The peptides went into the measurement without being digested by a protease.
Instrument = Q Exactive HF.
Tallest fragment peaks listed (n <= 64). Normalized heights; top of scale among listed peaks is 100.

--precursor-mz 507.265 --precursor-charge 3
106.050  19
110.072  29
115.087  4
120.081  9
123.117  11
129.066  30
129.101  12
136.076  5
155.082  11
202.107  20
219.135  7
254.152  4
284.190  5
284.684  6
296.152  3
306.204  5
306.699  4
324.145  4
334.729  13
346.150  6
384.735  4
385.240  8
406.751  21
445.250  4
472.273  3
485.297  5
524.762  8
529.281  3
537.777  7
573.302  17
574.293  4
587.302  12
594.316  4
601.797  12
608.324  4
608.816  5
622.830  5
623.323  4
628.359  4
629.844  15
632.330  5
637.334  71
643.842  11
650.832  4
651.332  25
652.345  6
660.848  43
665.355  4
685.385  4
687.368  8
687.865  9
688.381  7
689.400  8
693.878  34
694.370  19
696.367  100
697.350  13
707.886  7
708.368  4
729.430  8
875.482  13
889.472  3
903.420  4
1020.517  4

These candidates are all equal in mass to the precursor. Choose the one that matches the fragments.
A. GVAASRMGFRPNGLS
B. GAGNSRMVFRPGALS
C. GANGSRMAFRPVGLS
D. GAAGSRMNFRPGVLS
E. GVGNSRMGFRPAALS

D, GAAGSRMNFRPGVLS.

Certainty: confident, 99%
Fragment ions:
- y1, 106.050
- y2, 219.135
- y5, 472.273
- y8++, 445.250
- y11++, 632.330
- y12++, 660.848
- y13++, 696.367
- b2, 129.066
- b10++, 524.762
- b12++, 601.797
- b13++, 651.332
- y13-H2O++, 687.368
- PGV internal, 254.152
- imm. F, 120.081
- y13-H2O++ M+1, 687.865